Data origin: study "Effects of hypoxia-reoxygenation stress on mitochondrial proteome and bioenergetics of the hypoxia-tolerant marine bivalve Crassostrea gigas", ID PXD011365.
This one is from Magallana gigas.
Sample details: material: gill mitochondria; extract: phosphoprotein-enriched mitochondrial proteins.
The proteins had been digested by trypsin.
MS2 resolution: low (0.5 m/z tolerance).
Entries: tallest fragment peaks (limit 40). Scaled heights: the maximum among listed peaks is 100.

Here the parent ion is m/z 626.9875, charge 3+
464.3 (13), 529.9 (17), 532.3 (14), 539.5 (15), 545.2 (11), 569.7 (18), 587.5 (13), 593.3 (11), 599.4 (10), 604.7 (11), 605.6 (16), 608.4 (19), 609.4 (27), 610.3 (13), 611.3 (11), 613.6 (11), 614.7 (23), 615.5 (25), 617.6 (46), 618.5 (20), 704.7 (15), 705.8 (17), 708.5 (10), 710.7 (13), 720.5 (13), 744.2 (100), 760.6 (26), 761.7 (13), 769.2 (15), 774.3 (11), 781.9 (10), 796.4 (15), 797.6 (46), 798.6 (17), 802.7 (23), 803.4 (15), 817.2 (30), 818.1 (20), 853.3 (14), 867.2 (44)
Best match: AGKPVIC[Carbamidomethyl]ATQM[Oxidation]LESMVK (confidence 85%)
Mods: carbamidomethylation on C7 and oxidation on M11; Formula: C79H139N21O25S3; Calculated mass: 1877.9413 Da; Residues the ladder does not order: A1-A8, T9-Q10, S14-M15
Ion assignments:
464.3,y4
593.3,y5
853.3,y7
797.6,b8
587.5,b11++
817.2,b15++
867.2,b16++
708.5,b13++ or b7-H2O
798.6,b8 iso1